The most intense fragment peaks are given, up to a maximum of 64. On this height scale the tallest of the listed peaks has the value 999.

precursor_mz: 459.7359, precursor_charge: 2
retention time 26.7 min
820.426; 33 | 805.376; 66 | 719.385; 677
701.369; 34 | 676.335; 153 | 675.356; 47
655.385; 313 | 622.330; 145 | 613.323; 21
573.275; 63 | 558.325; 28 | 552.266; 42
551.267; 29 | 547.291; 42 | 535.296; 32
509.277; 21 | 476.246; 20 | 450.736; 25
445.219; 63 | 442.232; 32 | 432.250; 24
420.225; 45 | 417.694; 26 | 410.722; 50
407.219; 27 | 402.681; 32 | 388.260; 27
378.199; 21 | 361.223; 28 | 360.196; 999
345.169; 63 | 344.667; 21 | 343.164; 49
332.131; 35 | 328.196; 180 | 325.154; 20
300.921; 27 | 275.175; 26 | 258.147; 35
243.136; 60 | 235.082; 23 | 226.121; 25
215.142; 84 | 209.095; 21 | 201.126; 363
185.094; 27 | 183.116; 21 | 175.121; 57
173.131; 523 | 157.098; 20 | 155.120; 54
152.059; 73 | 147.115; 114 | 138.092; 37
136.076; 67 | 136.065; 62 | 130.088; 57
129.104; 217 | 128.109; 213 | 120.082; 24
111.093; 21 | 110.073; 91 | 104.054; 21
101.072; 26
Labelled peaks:
175.12: y(1)+
361.22: y(3)+
476.25: y(4)+
547.29: y(5)+
676.34: y(6)+
805.38: y(7)+
243.14: b(2)+
215.14: a(2)+
450.74: prec-H2O++
Match: IEEADVSR
Chance of being right: 85%
Other possibilities: n/a
Modified residues: none; Molecular formula: C37H63N11O16; Matched intensity: 9%; Bond coverage: 6 of 7; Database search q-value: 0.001; Precursor neutral mass: 917.457 Da; Residues the ladder does not order: V6-S7

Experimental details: Recorded for this sample: material: bacterial cells; medium: meat simulation medium; time: exponential growth phase. The peptides result from digestion with trypsin. Instrument used: Q Exactive HF-X. Fragmentation used: HCD.